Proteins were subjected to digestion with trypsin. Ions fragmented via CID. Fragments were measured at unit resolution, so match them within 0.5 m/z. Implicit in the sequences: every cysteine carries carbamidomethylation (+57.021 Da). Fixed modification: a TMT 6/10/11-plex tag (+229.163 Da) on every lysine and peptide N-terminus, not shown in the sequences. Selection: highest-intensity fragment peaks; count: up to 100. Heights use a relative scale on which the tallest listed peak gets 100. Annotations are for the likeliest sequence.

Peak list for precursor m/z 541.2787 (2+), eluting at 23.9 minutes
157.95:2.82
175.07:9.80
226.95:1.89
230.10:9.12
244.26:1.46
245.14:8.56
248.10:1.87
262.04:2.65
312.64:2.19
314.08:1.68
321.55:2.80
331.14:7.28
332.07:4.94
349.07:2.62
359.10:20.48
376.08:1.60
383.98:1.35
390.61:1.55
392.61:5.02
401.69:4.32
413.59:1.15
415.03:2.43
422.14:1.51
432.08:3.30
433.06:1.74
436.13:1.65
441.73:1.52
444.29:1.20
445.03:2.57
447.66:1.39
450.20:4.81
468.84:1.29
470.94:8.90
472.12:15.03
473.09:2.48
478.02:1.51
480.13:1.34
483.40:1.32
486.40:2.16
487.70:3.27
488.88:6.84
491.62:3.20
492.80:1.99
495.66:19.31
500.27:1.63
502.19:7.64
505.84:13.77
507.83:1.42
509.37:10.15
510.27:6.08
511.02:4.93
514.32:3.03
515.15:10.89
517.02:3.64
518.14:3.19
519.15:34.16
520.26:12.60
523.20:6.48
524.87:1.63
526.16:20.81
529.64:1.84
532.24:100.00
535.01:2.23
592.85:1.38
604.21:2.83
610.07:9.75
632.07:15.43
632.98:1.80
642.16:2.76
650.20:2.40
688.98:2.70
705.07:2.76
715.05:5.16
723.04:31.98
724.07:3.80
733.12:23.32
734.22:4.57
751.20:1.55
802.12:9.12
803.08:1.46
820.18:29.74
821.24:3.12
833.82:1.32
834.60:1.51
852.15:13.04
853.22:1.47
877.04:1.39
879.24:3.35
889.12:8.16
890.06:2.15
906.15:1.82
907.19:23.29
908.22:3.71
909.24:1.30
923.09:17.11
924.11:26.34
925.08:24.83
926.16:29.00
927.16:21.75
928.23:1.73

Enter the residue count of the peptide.
It contains 7 residues.

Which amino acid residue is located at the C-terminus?
Arginine (R)

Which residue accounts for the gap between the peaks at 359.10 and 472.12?
The step is 113.02; leucine or isoleucine (L/I) has residue mass 113.08 and matches it.

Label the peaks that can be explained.
  262.04 y_2 +SR
  349.07 y_3 +S
  610.07 y_5 +CT
  723.04 y_6 +L
  359.10 b_1 +E
  472.12 b_2 +L
  632.07 b_3 +C
  733.12 b_4 +T
  820.18 b_5 +S
  907.19 b_6 +S
  157.95 y_1-17
  432.08 y_4-18
  802.12 b_5-18
  889.12 b_6-18
  604.21 a_3
  879.24 a_6
  532.24 precursor-18^2
  473.09 b_2+i
  632.98 b_3+i
  724.07 y_6+i
  734.22 b_4+i
  803.08 b_5-18+i
  821.24 b_5+i
  890.06 b_6-18+i
  908.22 b_6+i

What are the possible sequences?
ELCTSSR - 98%